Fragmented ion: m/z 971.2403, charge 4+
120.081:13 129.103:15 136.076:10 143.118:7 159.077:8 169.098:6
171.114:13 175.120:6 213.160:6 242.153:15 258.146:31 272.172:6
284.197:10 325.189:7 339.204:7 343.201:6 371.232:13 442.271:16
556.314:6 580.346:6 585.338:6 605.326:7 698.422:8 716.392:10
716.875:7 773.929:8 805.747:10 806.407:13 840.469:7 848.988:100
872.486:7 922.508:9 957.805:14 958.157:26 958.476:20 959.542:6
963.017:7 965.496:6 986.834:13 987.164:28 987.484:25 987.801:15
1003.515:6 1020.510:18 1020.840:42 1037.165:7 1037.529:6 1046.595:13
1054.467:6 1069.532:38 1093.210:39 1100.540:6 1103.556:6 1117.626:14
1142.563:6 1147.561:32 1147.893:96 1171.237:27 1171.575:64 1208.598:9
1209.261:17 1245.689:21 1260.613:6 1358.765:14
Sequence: SAVLAYAFTSPMLDALYRMYADRFMAAVAEAAAAPR [90%]
Theoretical neutral mass: 3880.9103 Da
Error: +5.6 ppm
Matched intensity: 54%
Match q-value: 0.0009
Protein match: Uncharacterized protein (DVU_1005, Q72DC4)
Position in protein: 186-221
Species: Nitratidesulfovibrio vulgaris
Precursor neutral mass: 3880.932 Da
Residues whose order the peaks leave open: S1-A2, P11-D14, A15-D22, R23-E30
What each peak is:
y1: 175.120
y2: 272.172
y6: 556.314
y14 2+: 716.392
y22 3+: 805.747
y26 3+: 957.805
y27 3+: 986.834
y28 3+: 1020.510
y29 3+: 1069.532
y30 3+: 1093.210
y31 3+: 1147.561
y32 3+: 1171.237
b2: 159.077
b3: 258.146
b4: 371.232
b5: 442.271
b6: 605.326
int(AAV): 242.153
int(AVL): 284.197
imm F: 120.081
imm Y: 136.076
y27 3+ isotope: 987.164
y28 3+ isotope: 1020.840
y31 3+ isotope: 1147.893
y32 3+ isotope: 1171.575

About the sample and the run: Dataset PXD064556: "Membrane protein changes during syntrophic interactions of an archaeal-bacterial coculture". The study's record names Nitratidesulfovibrio vulgaris str. Hildenborough and Methanococcus maripaludis S2. Sample details: material: whole cells; medium: CCMA medium, anaerobic, 37 °C; time: stationary phase. Proteolytic enzyme: trypsin. Tandem mass spectra were obtained on Orbitrap Exploris 480 by means of HCD fragmentation.